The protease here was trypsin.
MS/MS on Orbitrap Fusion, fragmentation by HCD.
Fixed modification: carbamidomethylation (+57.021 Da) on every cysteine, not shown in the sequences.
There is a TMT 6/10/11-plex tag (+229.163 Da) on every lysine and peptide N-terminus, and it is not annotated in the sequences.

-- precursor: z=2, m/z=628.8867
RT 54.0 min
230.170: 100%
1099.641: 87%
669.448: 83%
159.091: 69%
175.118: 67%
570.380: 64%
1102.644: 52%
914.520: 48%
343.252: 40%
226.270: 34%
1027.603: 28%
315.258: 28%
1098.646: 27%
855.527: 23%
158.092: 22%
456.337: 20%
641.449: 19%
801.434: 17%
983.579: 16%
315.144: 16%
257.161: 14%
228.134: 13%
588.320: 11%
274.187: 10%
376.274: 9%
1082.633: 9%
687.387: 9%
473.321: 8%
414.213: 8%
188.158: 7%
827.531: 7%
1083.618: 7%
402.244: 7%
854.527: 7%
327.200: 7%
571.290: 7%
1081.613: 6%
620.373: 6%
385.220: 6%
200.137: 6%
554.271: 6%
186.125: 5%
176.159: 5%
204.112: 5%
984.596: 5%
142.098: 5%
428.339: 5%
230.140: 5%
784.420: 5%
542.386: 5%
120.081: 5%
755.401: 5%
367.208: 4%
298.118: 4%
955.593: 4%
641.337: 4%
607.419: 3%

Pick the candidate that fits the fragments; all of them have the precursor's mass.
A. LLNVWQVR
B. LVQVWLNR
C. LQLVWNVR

It's A: LLNVWQVR.

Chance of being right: 99%
Peak assignments: 158.092: y1-NH3+ | 159.091: imm W | 175.118: y1+ | 200.137: int LN-CO | 228.134: int LN | 230.170: cleaved tag | 257.161: y2-NH3+ | 274.187: y2+ | 315.144: int WQ | 315.258: a1+ | 327.200: int LNV | 343.252: b1+ | 385.220: y3-NH3+ | 402.244: y3+ | 414.213: int VWQ | 428.339: a2+ | 456.337: b2+ | 542.386: a3+ | 570.380: b3+ | 588.320: y4+ | 620.373: p-NH3++ | 641.449: a4+ | 669.448: b4+ | 687.387: y5+ | 801.434: y6+ | 827.531: a5+ | 855.527: b5+ | 914.520: y7+ | 955.593: a6+ | 983.579: b6+